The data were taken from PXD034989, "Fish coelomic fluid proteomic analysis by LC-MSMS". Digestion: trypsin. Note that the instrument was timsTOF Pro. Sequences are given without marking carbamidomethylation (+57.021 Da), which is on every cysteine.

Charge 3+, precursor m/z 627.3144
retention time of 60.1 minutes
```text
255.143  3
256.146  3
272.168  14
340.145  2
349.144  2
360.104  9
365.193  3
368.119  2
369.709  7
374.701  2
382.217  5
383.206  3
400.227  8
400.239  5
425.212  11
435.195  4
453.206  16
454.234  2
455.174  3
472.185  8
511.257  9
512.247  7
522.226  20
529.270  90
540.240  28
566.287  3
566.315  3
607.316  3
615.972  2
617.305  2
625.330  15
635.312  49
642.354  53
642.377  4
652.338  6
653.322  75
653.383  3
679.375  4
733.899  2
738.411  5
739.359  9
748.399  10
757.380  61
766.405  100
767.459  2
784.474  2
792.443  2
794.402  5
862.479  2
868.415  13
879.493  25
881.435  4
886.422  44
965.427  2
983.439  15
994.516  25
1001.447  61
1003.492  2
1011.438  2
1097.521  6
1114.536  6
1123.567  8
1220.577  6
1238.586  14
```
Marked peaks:
255.143 y2-NH3
272.168 y2
360.104 internal DED
374.701 b7-H2O^2
382.217 y3-H2O
383.206 y3-NH3
400.227 y3
425.212 a4
435.195 b4-H2O
453.206 b4
511.257 y4-H2O
512.247 y4-NH3
522.226 b5-H2O
529.270 y4
540.240 b5
625.330 y5-NH3
635.312 b6-H2O
642.354 y5
653.322 b6
738.411 a7
748.399 b7-H2O
757.380 y6
766.405 b7
868.415 y7-H2O
879.493 b8
886.422 y7
983.439 y8-H2O
994.516 b9
1001.447 y8
1114.536 y9
1123.567 b10
1220.577 b11-H2O
1238.586 b11
Matches:
1) SLDHSIILDEDLEQPR	almost certain
Intensity explained: 88% | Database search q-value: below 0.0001 | Measured neutral mass: 1878.921 Da | Order not shown by the fragments: S1-H4, P15-R16